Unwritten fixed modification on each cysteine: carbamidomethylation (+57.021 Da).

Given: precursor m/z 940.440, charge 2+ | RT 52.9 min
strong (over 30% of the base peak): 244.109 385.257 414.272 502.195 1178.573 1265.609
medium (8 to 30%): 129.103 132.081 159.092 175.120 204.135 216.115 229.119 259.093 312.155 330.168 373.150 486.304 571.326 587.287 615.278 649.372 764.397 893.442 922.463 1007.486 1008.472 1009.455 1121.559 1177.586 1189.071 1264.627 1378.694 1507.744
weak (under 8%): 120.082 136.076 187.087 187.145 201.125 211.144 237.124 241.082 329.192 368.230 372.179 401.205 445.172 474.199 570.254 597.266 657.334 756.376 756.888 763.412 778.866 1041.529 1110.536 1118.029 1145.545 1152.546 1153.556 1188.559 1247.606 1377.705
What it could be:
- GWEEISGLDEN[+0.9840]YTPIR (near certain)
PTMs: deamidation on N11 | Formula: C83H122N20O30 | Calculated monoisotopic mass: 1878.8636 Da | Species: Homo sapiens
Ions assigned:
| m/z | ion |
|---|---|
| 136.076 | Y immonium |
| 159.092 | W immonium |
| 175.120 | y1 |
| 201.125 | int. IS |
| 211.144 | int. PI |
| 216.115 | a2 |
| 229.119 | int. LD |
| 241.082 | int. EE-H2O |
| 244.109 | b2 |
| 259.093 | int. EE |
| 312.155 | int. EIS-H2O |
| 330.168 | int. EIS |
| 368.230 | y3-NH3 |
| 372.179 | int. EEI |
| 373.150 | b3 |
| 385.257 | y3 |
| 445.172 | int. WEE |
| 474.199 | a4 |
| 486.304 | y4 |
| 502.195 | b4 |
| 587.287 | a5 |
| 597.266 | b5-H2O |
| 615.278 | b5 |
| 649.372 | y5 |
| 764.397 | y6 |
| 893.442 | y7 |
| 1008.472 | y8 |
| 1121.559 | y9 |
| 1178.573 | y10 |
| 1247.606 | y11-H2O |
| 1265.609 | y11 |
| 1378.694 | y12 |
| 1507.744 | y13 |

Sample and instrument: Source organism: Homo sapiens. Fragmentation: HCD.